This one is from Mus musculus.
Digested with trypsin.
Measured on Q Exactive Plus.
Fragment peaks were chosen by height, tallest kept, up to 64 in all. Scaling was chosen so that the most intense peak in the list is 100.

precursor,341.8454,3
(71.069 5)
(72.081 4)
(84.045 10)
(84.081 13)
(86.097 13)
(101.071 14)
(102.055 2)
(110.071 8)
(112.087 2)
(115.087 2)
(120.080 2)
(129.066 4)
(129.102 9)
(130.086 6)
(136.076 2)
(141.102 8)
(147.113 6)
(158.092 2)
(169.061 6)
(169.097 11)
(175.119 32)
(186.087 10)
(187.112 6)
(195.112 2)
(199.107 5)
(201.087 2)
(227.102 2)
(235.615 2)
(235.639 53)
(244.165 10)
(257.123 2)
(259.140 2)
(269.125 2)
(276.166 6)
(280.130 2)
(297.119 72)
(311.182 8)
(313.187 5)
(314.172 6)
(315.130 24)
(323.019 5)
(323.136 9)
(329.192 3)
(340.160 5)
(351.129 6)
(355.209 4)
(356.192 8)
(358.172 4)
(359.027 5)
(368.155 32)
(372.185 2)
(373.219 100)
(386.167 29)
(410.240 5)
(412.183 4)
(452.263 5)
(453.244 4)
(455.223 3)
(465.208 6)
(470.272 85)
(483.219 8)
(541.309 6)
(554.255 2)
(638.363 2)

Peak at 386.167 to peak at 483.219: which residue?
Delta = 97.052; match: proline (P) (residue mass 97.053).

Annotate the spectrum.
{"84.045": "immonium E-H2O", "101.071": "immonium Q", "102.055": "a1", "112.087": "immonium R-NH3", "141.102": "int(AP-CO)", "158.092": "y1-NH3", "169.061": "b2-H2O", "169.097": "int(AP)", "175.119": "y1", "186.087": "int(GQ)", "187.112": "y3++", "195.112": "int(PP)", "199.107": "int(PT)", "235.639": "y4++", "257.123": "int(GQA)", "259.140": "y2-NH3", "276.166": "y2", "297.119": "b3-H2O", "315.130": "b3", "355.209": "y3-H2O", "356.192": "y3-NH3", "358.172": "a4", "368.155": "b4-H2O", "373.219": "y3", "386.167": "b4", "452.263": "y4-H2O", "453.244": "y4-NH3", "455.223": "a5", "465.208": "b5-H2O", "470.272": "y4", "483.219": "b5", "541.309": "y5", "554.255": "b6", "638.363": "y6"}

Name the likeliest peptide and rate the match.
1. EGQAPAPPTR | 99%

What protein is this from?
Scinderin (Scin, Q60604), residues 502 to 511.

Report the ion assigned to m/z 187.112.
It is y3++ at m/z 187.112: the last 3 residues (PTR), charge 2+.

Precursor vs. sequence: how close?
Referenced to the computed m/z of 341.8454, the error is -0.1 ppm.